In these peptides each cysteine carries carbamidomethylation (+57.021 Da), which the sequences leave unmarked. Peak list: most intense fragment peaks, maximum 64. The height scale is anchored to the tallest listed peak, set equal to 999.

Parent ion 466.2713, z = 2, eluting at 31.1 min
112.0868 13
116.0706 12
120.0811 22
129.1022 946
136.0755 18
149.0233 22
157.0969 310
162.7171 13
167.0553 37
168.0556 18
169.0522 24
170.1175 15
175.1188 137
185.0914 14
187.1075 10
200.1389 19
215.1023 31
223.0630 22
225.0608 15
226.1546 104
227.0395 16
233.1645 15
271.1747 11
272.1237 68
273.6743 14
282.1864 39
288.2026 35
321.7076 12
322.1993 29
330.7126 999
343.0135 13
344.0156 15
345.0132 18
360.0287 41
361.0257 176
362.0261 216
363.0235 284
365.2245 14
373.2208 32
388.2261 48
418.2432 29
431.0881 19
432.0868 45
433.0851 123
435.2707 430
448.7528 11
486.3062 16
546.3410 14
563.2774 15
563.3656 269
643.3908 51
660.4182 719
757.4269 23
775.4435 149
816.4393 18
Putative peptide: GVDPKFLR
ID confidence: 0.99
Modified residues: none | Bond coverage: 6 of 7 | Protein: Large ribosomal subunit protein eL29 (RPL29, P47914) | Residues: 34-41 | Stretches of unproven order: G1-V2
Peak labels: immonium R-NH3 (112.0868); immonium F (120.0811); a2 (129.1022); b2 (157.0969); y1 (175.1188); int VD-CO (187.1075); int VD (215.1023); int PK (226.1546); y2-NH3 (271.1747); b3 (272.1237); y4-NH3^2 (273.6743); y4^2 (282.1864); y2 (288.2026); y5-NH3^2 (322.1993); y5^2 (330.7126); int PKF (373.2208); y6^2 (388.2261); y3-NH3 (418.2432); y3 (435.2707); int PKFL (486.3062); y4-NH3 (546.3410); y4 (563.3656); y5-NH3 (643.3908); y5 (660.4182); b7 (757.4269); y6 (775.4435)

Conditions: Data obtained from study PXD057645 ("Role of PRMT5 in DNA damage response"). Sample species: Homo sapiens. Recorded for this sample: treatment: untreated. Protein cleavage by trypsin. Tandem mass spectra were obtained on Orbitrap Exploris 240 by means of HCD fragmentation.